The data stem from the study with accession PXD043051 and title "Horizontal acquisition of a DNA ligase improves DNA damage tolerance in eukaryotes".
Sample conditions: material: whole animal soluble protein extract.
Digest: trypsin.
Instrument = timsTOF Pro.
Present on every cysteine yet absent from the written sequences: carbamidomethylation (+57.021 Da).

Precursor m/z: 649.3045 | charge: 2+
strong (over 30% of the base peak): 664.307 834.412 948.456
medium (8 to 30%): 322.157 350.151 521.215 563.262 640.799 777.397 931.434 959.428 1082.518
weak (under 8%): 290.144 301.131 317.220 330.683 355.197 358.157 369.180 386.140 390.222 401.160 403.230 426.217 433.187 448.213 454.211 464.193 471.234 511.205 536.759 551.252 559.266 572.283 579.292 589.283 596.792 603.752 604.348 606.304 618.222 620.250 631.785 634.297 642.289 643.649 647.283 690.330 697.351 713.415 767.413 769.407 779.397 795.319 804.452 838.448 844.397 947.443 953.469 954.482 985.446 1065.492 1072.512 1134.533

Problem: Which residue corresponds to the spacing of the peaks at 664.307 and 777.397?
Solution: Difference 113.090, in line with leucine or isoleucine (L/I) (residue mass 113.084).

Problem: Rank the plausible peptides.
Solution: YWNGITCIDR - 99%

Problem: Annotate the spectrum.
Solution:
290.14 y2
301.13 int WN
322.16 a2
350.15 b2
403.23 y3
464.19 b3
471.23 int WNGI
521.22 b4
563.26 y4
606.30 a5
634.30 b5
647.28 y5-NH3
664.31 y5
777.40 y6
834.41 y7
931.43 y8-NH3
948.46 y8
1134.53 y9

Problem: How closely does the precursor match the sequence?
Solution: The error is +1.8 ppm, given a calculated m/z of 649.3033.